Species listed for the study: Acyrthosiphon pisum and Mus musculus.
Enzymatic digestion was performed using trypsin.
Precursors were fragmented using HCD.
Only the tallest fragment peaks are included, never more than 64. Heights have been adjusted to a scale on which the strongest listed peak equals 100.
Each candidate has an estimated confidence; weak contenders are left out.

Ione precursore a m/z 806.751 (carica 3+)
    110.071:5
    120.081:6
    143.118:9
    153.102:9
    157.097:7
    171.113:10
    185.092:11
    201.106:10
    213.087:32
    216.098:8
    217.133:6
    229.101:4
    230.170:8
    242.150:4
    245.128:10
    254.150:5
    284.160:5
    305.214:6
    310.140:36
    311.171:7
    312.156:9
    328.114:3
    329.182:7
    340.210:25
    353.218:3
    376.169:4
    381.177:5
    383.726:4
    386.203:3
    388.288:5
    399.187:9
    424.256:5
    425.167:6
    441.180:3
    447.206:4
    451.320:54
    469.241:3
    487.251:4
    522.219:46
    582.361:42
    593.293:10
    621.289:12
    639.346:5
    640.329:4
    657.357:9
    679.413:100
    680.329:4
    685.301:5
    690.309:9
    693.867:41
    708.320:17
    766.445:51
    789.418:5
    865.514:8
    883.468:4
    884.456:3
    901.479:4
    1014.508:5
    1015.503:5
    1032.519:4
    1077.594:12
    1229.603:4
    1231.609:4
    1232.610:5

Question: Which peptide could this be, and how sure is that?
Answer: AVASLNTPFMPPDPDVSPMK(tmtpro)
Probability: 99%
Alternatives: none close

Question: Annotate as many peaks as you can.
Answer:
451.320  y1
582.361  y2
679.413  y3
340.210  y3++
766.445  y4
383.726  y4++
865.514  y5
1077.594  y7
693.867  y10++
171.113  b2
242.150  b3
329.182  b4
657.357  b7
901.479  b9
1032.519  b10
153.102  b2-H2O
311.171  b4-H2O
424.256  b5-H2O
639.346  b7-H2O
640.329  b7-NH3
883.468  b9-H2O
884.456  b9-NH3
1014.508  b10-H2O
143.118  a2
157.097  internal-SP-CO
185.092  internal-SP
201.106  internal-MP-CO
213.087  internal-PD
216.098  internal-NT
217.133  internal-PF-CO
229.101  internal-MP
245.128  internal-PF
284.160  internal-VSP
310.140  internal-PPD
312.156  internal-PDV
328.114  internal-DPD
376.169  internal-PFM
386.203  internal-ASLN
399.187  internal-PDVS
425.167  internal-PDPD
441.180  internal-MPPD
522.219  internal-PPDPD
621.289  internal-PPDPDV
685.301  internal-PFMPPD
120.081  immonium F
305.214  intact tag
1015.503  b10-H2O isotope

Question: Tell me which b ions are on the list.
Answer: b2, b3, b4, b7, b9 and b10.

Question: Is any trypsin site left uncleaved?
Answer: No missed sites.

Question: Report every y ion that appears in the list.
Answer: y1, y2, y3, y4, y5, y7 and y10.